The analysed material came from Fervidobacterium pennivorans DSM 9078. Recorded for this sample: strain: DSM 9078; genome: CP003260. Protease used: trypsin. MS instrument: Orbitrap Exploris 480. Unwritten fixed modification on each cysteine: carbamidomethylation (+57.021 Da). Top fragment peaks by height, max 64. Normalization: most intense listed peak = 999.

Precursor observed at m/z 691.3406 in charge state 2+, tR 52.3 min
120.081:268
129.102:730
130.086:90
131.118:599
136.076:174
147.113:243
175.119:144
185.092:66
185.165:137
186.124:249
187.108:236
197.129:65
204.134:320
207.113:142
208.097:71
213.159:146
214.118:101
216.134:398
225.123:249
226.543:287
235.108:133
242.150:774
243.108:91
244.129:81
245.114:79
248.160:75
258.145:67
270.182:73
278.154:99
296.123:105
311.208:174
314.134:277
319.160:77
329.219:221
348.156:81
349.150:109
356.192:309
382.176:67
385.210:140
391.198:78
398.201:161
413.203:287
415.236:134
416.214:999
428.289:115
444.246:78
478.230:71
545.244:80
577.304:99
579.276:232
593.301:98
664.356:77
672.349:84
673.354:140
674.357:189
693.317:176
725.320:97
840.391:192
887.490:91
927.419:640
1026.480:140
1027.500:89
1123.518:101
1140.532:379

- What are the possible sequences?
  #1 LQNVSFNYPDGK (confidence 99%)

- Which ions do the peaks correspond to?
  120.081 -> immonium F, 129.102 -> y(1)-H2O, 130.086 -> y(1)-NH3, 136.076 -> immonium Y, 147.113 -> y(1), 186.124 -> y(2)-H2O, 187.108 -> y(2)-NH3, 204.134 -> y(2), 207.113 -> internal SF-CO, 214.118 -> internal NV, 225.123 -> b(2)-NH3, 235.108 -> internal SF, 242.150 -> b(2), 243.108 -> internal QN, 319.160 -> y(3), 349.150 -> internal SFN, 356.192 -> b(3), 398.201 -> y(4)-H2O, 416.214 -> y(4), 579.276 -> y(5), 693.317 -> y(6), 840.391 -> y(7), 927.419 -> y(8), 1026.480 -> y(9), 1140.532 -> y(10)